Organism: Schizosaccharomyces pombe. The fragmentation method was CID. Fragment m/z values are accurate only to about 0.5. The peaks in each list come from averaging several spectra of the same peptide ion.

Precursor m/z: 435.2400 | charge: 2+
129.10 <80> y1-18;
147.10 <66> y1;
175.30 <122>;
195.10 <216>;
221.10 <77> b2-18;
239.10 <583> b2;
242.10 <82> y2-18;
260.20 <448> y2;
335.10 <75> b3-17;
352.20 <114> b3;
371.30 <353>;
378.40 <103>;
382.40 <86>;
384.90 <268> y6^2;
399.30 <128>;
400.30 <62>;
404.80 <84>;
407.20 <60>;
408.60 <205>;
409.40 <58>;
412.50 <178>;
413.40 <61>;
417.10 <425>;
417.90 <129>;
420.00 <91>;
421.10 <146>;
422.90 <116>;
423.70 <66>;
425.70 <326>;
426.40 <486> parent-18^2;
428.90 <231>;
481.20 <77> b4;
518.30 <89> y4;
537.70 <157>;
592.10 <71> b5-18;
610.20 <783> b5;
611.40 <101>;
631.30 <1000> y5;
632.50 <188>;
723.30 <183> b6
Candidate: THLEEIK
Posterior probability: 0.55
Lower-ranked matches: THLEELK 0.40
These differ only by I and L, which have the same mass.